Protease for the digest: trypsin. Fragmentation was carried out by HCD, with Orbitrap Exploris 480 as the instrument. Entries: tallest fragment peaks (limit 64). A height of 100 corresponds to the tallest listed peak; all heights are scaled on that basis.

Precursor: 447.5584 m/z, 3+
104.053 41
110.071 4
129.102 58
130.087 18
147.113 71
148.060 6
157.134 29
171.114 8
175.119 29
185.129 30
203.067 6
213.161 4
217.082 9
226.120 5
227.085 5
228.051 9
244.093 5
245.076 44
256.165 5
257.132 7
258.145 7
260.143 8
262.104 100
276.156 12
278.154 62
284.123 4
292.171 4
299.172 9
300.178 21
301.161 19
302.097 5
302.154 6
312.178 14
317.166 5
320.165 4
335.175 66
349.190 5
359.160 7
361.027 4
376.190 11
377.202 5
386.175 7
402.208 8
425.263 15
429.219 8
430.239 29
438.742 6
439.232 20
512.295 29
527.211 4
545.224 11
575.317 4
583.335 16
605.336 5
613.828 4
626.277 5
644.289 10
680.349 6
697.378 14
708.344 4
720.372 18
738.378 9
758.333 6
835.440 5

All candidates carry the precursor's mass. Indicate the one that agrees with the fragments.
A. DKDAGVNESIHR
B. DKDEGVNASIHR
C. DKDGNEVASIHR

B, sequence DKDEGVNASIHR. Count the b and y ions that match: 5 for A, 12 for B and 8 for C.

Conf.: 0.98
Fragment matches:
175.12 → y1
312.18 → y2
425.26 → y3
512.30 → y4
583.34 → y5
292.17 → y5 2+
697.38 → y6
349.19 → y6 2+
359.16 → b3
545.22 → b5
644.29 → b6
758.33 → b7
680.35 → y6-NH3
226.12 → b2-H2O
527.21 → b5-H2O
626.28 → b6-H2O
110.07 → H immonium